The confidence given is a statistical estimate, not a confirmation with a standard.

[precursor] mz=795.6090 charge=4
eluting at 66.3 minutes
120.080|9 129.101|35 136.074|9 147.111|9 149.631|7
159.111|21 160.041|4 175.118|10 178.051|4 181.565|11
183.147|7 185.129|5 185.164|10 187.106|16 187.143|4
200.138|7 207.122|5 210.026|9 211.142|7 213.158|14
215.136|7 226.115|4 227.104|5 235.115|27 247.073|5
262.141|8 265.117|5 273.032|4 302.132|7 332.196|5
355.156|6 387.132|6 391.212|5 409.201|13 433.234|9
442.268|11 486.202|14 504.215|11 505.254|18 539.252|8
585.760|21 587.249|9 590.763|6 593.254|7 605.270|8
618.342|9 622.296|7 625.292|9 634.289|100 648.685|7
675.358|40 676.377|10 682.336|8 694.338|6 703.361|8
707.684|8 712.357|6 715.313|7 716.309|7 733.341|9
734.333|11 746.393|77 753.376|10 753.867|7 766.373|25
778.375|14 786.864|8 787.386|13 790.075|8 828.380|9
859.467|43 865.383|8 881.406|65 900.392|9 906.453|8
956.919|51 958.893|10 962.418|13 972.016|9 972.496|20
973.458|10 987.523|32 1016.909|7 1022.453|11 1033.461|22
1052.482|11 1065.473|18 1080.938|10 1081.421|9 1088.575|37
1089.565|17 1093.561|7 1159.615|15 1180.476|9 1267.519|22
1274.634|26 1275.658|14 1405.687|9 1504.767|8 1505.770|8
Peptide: LAKEYEATLEECCAKDDPHACYSTVFDK (probable, 90%)
PTMs: none | Formula: C137H207N33O48S3 | Theoretical neutral mass: 3178.3933 Da | Mass error: +4.3 ppm | Matched intensity: 28% | Bond coverage: 12 of 27 | Taxon: Bos taurus | Observed mass: 3178.407 Da | Residues whose order the peaks leave open: L1-A2, K3-E4, Y5-T8, E10-C12, C13-D17, C21-V25
Labelled peaks: 120.08 [imm. F] | 129.10 [y(1)-H2O+] | 136.07 [imm. Y] | 147.11 [y(1)+] | 185.13 [b(2)+] | 262.14 [y(2)+] | 302.13 [int EAT] | 409.20 [y(3)+] | 442.27 [b(4)+] | 585.76 [y(10)++] | 625.29 [y(11)-H2O++] | 634.29 [y(11)++] | 716.31 [b(19)+++] | 787.39 [b(7)-H2O+] | 900.39 [y(16)++] | 906.45 [b(8)+] | 956.92 [b(17)++] | 962.42 [y(8)+] | 1033.46 [y(9)+] | 1065.47 [b(19)-NH3++] | 1080.94 [y(19)++]

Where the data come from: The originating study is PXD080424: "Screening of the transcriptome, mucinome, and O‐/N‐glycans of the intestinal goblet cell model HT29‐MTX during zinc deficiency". The analysed material came from Homo sapiens. enzyme=trypsin. Instrument and fragmentation method: Orbitrap Eclipse, HCD.